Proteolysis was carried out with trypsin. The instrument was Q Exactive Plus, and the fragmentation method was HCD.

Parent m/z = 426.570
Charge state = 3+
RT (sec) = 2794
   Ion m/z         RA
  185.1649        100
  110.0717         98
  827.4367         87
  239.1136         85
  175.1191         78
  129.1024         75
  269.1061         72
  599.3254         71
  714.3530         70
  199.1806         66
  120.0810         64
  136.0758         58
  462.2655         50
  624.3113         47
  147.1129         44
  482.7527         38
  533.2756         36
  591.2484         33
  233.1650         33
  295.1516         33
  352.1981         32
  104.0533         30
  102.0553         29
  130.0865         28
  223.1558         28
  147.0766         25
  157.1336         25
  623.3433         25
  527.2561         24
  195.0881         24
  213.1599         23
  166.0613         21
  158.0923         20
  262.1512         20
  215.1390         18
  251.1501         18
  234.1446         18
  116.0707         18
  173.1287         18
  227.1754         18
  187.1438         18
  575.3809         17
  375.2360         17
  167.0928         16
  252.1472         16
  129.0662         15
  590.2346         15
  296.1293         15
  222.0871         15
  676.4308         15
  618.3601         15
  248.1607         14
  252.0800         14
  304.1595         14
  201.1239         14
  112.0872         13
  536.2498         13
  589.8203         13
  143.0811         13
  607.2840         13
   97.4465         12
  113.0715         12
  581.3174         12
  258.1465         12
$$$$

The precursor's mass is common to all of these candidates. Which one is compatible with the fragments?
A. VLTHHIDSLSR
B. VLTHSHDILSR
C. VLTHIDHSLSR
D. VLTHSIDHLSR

Answer: C

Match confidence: near certain, 99%
Peaks accounted for:
a2 185.16
immonium H 110.07
y7 827.44
y1 175.12
y5 599.33
y6 714.35
y4 462.27
y8²⁺ 482.75
y9²⁺ 533.28
int. LTH 352.20
b2 213.16
y1-NH3 158.09
y2 262.15
y3 375.24
immonium R-NH3 112.09
y10²⁺ 589.82
y5-H2O 581.32